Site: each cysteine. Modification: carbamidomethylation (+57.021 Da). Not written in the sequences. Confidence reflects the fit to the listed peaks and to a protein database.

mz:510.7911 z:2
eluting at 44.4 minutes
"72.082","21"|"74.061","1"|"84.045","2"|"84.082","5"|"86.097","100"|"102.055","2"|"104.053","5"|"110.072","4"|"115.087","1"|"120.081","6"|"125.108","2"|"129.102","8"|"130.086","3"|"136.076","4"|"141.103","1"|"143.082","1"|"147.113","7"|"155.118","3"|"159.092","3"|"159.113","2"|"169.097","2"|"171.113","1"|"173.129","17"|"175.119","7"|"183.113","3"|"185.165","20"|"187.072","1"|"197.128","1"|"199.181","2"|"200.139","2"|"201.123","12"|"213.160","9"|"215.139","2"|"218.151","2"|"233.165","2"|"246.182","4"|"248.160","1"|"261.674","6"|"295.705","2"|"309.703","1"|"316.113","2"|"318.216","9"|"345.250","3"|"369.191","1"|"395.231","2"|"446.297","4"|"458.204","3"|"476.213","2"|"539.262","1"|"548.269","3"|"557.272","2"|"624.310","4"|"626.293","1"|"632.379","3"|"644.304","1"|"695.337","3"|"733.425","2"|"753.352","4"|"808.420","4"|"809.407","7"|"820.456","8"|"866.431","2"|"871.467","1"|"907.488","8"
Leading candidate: LSSTWTVVK (0.99)
Modified residues: none; Share of listed intensity explained: 60%; Organism: Myxococcus xanthus; Observed mass: 1019.568 Da; Stretches of unproven order: none
Fragment assignments: 86.097 = imm. L/I; 72.082 = imm. V; 173.129 = a2; 201.123 = b2; 820.456 = y7; 907.488 = y8; 129.102 = y1-H2O; 147.113 = y1; 84.082 = imm. K-NH3; 446.297 = y4; 246.182 = y2; 130.086 = y1-NH3; 632.379 = y5; 183.113 = b2-H2O; 159.092 = imm. W; 345.250 = y3; 733.425 = y6; 557.272 = b5-H2O; 476.213 = internal STWT; 215.139 = y4-NH3^2; 74.061 = imm. T

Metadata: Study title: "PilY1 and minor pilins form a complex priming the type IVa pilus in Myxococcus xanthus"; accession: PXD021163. Taxon: Myxococcus xanthus DK 1622. The sample: strain: DK1622 derivative. Proteins were subjected to digestion with trypsin. The measurements were made on Q Exactive.